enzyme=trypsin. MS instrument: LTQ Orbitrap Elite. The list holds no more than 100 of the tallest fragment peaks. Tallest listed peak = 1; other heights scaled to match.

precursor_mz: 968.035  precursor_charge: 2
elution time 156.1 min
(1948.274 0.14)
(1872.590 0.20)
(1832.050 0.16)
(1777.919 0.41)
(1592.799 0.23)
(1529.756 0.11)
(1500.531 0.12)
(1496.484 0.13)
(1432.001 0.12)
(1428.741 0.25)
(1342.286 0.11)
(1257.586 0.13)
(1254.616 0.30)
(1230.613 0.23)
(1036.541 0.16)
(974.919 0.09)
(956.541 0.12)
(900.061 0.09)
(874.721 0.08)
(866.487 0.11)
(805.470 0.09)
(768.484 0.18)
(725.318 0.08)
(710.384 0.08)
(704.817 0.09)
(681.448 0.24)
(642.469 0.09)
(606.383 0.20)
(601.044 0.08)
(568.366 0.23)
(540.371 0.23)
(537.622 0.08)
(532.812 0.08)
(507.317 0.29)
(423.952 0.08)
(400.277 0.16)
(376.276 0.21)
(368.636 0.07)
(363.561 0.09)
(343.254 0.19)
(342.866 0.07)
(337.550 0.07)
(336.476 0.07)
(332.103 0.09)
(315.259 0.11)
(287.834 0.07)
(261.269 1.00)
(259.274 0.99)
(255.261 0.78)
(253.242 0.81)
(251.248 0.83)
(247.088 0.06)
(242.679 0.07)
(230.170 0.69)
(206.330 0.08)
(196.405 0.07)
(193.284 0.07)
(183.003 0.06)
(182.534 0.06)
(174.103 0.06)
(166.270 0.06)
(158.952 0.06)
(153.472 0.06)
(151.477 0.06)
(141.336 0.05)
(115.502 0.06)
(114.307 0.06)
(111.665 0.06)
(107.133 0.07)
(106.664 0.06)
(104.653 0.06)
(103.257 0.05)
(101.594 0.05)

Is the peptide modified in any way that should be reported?
Yes. Modification entry: a TMT 6/10/11-plex tag on the N-terminus, carbamidomethylation on C10 and a TMT 6/10/11-plex tag on K14.

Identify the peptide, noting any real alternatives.
#1 (tmt)-LGPALSMGNC(cam)VVMK(tmt): 99%

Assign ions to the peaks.
230.170 is cleaved tag; 315.259 is a1; 332.103 is GNC(cam) internal; 343.254 is b1; 376.276 is y1; 400.277 is b2; 507.317 is y2; 540.371 is a4; 568.366 is b4; 606.383 is y3; 681.448 is b5; 768.484 is b6; 956.541 is b8; 1036.541 is y7; 1230.613 is b10; 1254.616 is y9; 1428.741 is b12; 1592.799 is y13